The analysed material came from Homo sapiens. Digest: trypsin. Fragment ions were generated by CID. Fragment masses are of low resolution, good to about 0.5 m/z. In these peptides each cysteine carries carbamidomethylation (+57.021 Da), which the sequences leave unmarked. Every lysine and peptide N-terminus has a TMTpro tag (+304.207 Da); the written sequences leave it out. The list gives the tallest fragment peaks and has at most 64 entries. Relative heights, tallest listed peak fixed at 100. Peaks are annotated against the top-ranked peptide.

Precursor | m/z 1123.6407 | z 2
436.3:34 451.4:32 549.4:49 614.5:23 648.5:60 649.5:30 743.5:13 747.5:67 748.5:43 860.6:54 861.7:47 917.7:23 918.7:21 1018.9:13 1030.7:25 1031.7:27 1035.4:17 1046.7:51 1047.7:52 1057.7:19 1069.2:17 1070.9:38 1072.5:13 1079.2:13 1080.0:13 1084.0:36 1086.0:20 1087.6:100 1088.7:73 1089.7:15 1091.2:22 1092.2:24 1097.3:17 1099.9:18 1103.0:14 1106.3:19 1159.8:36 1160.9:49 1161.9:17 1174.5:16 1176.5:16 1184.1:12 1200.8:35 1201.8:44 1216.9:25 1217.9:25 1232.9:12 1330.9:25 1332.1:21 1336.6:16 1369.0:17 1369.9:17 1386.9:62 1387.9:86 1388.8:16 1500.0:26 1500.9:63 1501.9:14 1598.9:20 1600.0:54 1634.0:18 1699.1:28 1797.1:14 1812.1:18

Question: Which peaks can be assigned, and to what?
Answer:
- y1 +K, 451.4
- y2 +Y, 614.5
- y3 +E, 743.5
- y6 +GTE, 1030.7
- y7 +G, 1087.6
- y8 +I, 1200.8
- y10 +GE, 1386.9
- y11 +L, 1500.0
- y12 +V, 1598.9
- b1 +M, 436.3
- b2 +I, 549.4
- b3 +V, 648.5
- b4 +V, 747.5
- b5 +L, 860.6
- b6 +G, 917.7
- b7 +E, 1046.7
- b8 +I, 1159.8
- b9 +G, 1216.9
- b3 M+1, 649.5
- y7 M+1, 1088.7

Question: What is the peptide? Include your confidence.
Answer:
  MIVVLGEIGGTEEYK (99%)

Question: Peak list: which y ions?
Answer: y1, y2, y3, y6, y7, y8, y10, y11 and y12.

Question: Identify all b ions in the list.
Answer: b1, b2, b3, b4, b5, b6, b7, b8 and b9.